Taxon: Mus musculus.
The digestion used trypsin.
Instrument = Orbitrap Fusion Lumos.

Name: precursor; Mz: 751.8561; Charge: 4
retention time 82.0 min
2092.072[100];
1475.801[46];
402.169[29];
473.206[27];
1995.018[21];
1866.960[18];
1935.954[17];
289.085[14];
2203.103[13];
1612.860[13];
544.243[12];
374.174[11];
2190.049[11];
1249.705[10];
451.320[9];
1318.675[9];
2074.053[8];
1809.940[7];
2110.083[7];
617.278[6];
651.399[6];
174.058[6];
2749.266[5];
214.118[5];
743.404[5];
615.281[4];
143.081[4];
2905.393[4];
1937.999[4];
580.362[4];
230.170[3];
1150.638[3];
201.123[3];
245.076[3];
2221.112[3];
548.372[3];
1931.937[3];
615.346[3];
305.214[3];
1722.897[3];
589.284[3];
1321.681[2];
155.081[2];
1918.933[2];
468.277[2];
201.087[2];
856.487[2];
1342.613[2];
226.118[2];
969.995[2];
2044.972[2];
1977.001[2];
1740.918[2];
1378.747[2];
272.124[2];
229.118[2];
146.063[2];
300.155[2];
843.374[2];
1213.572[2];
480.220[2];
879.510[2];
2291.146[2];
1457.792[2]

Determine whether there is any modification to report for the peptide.
Yes; acetylation on the N-terminus, phosphorylation on S13 and a TMTpro tag on K25.

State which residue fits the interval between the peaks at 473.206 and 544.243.
The residue matching the gap of 71.037 is alanine (A), residue mass 71.037.

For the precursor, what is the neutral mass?
Take the m/z, subtract 1.00728, multiply what remains by 4, and you get 3003.395 Da.

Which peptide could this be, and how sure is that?
(ac)-MDLAAAAEPGAGS(ph)QHPEVRDEVAEK(tmtpro)
Confidence in the match: high
Other contenders: none

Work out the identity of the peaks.
mz,ion
143.081,internal-AA
146.063,a1
155.081,internal-PG
174.058,b1
201.087,internal-AE
201.123,internal-DL-CO
214.118,internal-AAA
226.118,internal-PGA
229.118,internal-DL
245.076,internal-DE
272.124,internal-AAE
289.085,b2
300.155,internal-DLA
305.214,tag ion
374.174,a3
402.169,b3
451.320,y1
473.206,b4
544.243,b5
580.362,y2
615.281,b6
651.399,y3
879.510,y5
1150.638,y7
1249.705,y8
1378.747,y9
1457.792,y10-H2O
1475.801,y10
1612.860,y11
1722.897,y12-H2O
1740.918,y12
1809.940,y13-H3PO4
1866.960,y14-H3PO4
1937.999,y15-H3PO4
1995.018,y16-H3PO4
2092.072,y17-H3PO4
2190.049,y17
2221.112,y18-H3PO4

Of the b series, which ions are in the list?
b1, b2, b3, b4, b5 and b6.

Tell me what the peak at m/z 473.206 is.
m/z 473.206, ion b4, the first 4 residues (MDLA), charge 1+.

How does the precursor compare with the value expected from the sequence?
Calculation gives m/z 751.8565, hence an error of -0.6 ppm.